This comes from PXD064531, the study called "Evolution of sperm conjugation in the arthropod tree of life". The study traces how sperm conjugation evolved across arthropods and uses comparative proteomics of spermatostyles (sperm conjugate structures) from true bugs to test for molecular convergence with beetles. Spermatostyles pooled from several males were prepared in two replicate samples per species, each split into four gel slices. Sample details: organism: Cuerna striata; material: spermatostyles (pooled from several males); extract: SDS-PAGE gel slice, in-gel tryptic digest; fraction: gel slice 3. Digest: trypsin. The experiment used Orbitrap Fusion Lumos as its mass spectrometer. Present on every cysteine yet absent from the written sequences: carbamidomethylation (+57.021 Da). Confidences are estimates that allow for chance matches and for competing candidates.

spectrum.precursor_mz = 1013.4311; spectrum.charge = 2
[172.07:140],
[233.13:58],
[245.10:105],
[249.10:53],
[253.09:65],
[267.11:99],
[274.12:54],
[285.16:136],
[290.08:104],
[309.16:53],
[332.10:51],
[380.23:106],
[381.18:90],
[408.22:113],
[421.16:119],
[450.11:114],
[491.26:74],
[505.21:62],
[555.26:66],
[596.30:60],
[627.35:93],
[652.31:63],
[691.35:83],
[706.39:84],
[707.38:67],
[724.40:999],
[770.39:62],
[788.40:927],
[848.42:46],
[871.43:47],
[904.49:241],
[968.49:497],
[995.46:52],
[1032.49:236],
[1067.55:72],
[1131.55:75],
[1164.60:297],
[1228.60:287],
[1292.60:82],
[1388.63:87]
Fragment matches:
381.18: y3 +M[+15.9949]SK
691.35: y6 +PNV
788.40: y7 +P
1032.49: y9 +PM[+15.9949]
1292.60: y11 +PY
172.07: b2 +GN
285.16: b3 +L
627.35: y6-CH4SO
724.40: y7-CH4SO
770.39: y7-H2O
871.43: y8-CH4SO
968.49: y9-CH4SO
1131.55: y10-CH4SO
1228.60: y11-CH4SO
1388.63: y12-CH4SO
309.16: int PPN
408.22: int PPNV
421.16: int CPY
450.11: int CEC
505.21: int PYPM[+15.9949]
555.26: int PPNVM[+15.9949]
652.31: int PM[+15.9949]PPNV
Call: GNLCECPYPM[+15.9949]PPNVM[+15.9949]SK
Assignment confidence: 90%
Monoisotopic mass: 2024.8464 Da
Precursor mass error: +0.6 ppm
Bonds covered: 7 of 16
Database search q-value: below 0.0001
Protein: Uncharacterized protein (g.18179, A0A1B6FYU9)